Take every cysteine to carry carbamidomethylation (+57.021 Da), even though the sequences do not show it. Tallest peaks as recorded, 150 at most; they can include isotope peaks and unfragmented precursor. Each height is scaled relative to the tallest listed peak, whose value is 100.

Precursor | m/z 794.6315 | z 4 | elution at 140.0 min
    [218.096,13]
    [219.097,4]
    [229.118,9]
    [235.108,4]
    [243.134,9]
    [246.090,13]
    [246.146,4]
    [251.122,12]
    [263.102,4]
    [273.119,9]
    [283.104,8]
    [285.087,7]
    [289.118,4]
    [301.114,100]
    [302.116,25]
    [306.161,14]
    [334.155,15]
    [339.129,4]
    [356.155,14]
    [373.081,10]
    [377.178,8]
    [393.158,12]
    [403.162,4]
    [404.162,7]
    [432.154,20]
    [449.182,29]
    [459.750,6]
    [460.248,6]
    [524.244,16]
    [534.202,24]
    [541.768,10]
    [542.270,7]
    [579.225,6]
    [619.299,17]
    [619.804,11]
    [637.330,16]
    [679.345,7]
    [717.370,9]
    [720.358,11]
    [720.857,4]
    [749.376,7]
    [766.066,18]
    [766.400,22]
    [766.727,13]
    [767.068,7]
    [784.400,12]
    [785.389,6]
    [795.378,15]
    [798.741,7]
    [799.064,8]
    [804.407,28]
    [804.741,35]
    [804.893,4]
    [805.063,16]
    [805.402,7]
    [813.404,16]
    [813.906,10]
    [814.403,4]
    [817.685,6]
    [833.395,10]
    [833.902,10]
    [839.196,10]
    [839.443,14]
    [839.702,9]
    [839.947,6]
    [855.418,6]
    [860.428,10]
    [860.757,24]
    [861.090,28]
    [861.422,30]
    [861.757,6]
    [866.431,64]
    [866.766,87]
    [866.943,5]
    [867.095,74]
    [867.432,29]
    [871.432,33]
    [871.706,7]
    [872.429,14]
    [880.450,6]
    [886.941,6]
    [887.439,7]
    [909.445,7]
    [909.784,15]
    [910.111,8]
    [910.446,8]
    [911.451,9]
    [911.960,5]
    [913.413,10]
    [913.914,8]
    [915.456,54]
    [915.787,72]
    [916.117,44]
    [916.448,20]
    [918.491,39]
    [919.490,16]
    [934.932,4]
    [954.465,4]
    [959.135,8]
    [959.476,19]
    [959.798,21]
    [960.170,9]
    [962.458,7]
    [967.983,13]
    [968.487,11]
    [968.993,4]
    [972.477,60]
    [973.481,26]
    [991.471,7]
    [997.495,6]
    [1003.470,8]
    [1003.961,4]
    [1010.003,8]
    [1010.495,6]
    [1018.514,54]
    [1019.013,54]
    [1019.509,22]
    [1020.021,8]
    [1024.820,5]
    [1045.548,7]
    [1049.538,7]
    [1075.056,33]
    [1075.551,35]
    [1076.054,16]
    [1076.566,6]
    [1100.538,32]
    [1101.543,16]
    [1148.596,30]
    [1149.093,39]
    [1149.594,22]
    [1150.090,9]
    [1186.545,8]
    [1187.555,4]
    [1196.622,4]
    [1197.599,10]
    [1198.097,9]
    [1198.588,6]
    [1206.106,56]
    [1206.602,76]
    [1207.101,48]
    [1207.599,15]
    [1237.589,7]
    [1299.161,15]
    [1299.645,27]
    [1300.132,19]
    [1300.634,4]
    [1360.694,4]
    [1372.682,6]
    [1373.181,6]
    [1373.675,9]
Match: DANMFWDFITLRPETTHQTSFLFSDR, 0.99
Precursor error: +3.1 ppm
Taxon: Nematostella vectensis
Termini: one end was not made by the enzyme
Residues the ladder does not order: D1-N3, P13-E14, S24-R26
Interpreted peaks:
218.096	NM-CO internal
219.097	NM-CO internal iso1
235.108	SF internal
246.090	NM internal
263.102	DF internal
273.119	a3
283.104	b3-H2O
301.114	b3
302.116	WD internal
306.161	FW-CO internal
334.155	FW internal
377.178	y3
393.158	NMF internal
404.162	a4
432.154	b4
449.182	FWD internal
524.244	y4
541.768	y9-H2O 2+
542.270	y9-H2O 2+ iso1
579.225	b5
619.299	y10 2+
619.804	y10 2+ iso1
637.330	y5
679.345	y17 3+
720.358	y12 2+
720.857	y12 2+ iso1
766.066	y19 3+
766.400	y19 3+ iso1
784.400	y6
804.407	y20 3+
804.741	y20 3+ iso1
833.395	y14 2+
833.902	y14 2+ iso1
866.431	y21 3+
866.766	y21 3+ iso1
867.095	y21 3+ iso2
867.432	y21 3+ iso3
871.432	y7
872.429	y7 iso1
911.451	y15 2+
911.960	y15 2+ iso1
915.456	y22 3+
915.787	y22 3+ iso1
916.117	y22 3+ iso2
916.448	y22 3+ iso3
954.465	y8-H2O
959.135	y23 3+
959.476	y16-NH3 2+
967.983	y16 2+
968.487	y16 2+ iso1
968.993	y16 2+ iso2
972.477	y8
973.481	y8 iso1
1010.003	y17-NH3 2+
1018.514	y17 2+
1019.013	y17 2+ iso1
1019.509	y17 2+ iso2
1075.056	y18 2+
1075.551	y18 2+ iso1
1076.054	y18 2+ iso2
1100.538	y9
1101.543	y9 iso1
1148.596	y19 2+
1149.093	y19 2+ iso1
1149.594	y19 2+ iso2
1150.090	y19 2+ iso3
1197.599	y20-NH3 2+
1198.097	y20-NH3 2+ iso1
1198.588	y20-NH3 2+ iso2
1206.106	y20 2+
1206.602	y20 2+ iso1
1207.101	y20 2+ iso2
1207.599	y20 2+ iso3
1237.589	y10
1299.161	y21 2+
1372.682	y22 2+
1373.181	y22 2+ iso1
1373.675	y22 2+ iso2

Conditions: Species: Nematostella vectensis. Peptides were generated by digestion with trypsin. Peptides were fragmented with HCD and the spectra were recorded on Q Exactive.